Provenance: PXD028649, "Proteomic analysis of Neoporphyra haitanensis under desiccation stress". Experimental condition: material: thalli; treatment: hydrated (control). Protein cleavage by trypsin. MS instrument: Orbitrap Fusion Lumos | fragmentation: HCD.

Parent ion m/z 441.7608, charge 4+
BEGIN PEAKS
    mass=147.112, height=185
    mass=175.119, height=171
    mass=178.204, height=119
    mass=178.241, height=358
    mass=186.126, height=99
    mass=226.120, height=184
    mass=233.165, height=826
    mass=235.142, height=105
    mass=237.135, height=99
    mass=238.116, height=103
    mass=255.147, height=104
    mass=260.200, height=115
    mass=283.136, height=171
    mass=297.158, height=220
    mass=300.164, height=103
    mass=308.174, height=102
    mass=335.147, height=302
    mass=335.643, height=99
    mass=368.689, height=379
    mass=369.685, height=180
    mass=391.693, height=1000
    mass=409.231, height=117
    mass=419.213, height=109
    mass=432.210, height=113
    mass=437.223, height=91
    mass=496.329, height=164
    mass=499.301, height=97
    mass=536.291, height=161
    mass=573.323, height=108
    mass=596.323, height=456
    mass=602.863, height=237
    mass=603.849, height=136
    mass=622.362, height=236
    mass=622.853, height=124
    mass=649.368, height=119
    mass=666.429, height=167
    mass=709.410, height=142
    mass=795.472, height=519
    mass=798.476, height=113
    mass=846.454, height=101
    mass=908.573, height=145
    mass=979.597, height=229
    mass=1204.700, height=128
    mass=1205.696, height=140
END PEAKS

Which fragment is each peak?
- 147.112: y1
- 233.165: a2
- 260.200: y2
- 297.158: int(PQA)
- 308.174: int(AVH)
- 496.329: y4
- 602.863: y11 2+
- 666.429: y6
- 795.472: y7
- 908.573: y8
- 979.597: y9
- 1204.700: y11
- 1205.696: y11 isotope

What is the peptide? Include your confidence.
FINGKPQAIEAVHVIK, 99%

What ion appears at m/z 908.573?
m/z 908.573 is identified as y8, representing the last 8 residues (IEAVHVIK), charge 1+.

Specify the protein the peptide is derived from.
Photosystem II reaction center Psb28 protein (psb28, Q1XDE0, Pyropia yezoensis), residues 72 to 87; it is shared, with other genes numbering 1.

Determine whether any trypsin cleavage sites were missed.
No.